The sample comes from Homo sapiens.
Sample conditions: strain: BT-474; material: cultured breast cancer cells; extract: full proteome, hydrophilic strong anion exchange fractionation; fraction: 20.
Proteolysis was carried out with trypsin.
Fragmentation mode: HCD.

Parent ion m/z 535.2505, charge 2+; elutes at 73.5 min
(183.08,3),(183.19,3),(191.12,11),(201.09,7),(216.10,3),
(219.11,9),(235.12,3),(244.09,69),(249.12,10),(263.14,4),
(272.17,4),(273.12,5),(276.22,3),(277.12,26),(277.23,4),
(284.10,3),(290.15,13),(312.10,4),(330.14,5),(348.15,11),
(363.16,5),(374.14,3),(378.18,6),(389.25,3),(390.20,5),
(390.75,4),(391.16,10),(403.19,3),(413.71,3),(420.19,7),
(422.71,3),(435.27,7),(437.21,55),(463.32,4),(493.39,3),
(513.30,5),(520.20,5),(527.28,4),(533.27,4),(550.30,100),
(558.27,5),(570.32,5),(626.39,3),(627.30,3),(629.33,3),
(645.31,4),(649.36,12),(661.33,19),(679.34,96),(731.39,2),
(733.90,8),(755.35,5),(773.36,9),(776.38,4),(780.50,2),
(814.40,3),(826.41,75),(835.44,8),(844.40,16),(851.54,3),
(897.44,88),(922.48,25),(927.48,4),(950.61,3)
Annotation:
- 290.15: y2
- 437.21: y3
- 550.30: y4
- 679.34: y5
- 826.41: y6
- 413.71: y6^2
- 897.44: y7
- 244.09: b2
- 391.16: b3
- 520.20: b4
- 273.12: y2-17
- 420.19: y3-17
- 533.27: y4-17
- 661.33: y5-18
- 216.10: a2
- 363.16: a3
- 191.12: internal AF-28
- 219.11: internal AF
- 249.12: internal FE-28
- 277.12: internal FE
- 330.14: internal AFE-18
- 348.15: internal AFE
- 390.20: internal FEL
Likeliest peptide: [Carbamyl]-EAFELFDR [99%]
Modified residues: carbamylation on the N-terminus; Molecular formula: C48H68N12O16; Organism: Homo sapiens; Neutral mass: 1068.486 Da; Order not fixed by the main ion series: D7-R8